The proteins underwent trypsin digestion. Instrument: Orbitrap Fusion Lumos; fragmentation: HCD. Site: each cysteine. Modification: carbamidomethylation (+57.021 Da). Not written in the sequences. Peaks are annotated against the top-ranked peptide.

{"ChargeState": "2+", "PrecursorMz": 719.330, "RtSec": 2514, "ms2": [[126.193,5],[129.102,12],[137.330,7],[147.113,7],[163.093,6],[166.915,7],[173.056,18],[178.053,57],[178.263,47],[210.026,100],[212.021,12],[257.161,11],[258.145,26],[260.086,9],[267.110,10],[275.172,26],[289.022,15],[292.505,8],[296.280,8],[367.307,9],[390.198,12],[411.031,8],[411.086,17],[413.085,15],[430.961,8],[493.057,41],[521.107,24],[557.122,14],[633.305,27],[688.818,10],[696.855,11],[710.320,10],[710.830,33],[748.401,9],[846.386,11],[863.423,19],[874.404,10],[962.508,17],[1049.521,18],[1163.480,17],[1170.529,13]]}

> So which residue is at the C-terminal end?
Lysine, written K.

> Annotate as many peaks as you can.
710.830: prec-NH3 2+ | 633.305: y11 2+ | 275.172: y2 | 258.145: y2-NH3 | 863.423: y7 | 173.056: b1 | 1049.521: y9 | 1163.480: b10 | 962.508: y8 | 129.102: y1-H2O | 390.198: y3 | 846.386: y7-NH3 | 257.161: y2-H2O | 710.320: prec-H2O 2+ | 748.401: y6 | 260.086: b2 | 147.113: y1

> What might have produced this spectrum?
{"[Carbamyl]-ESESVDKVMDQK": "85%"}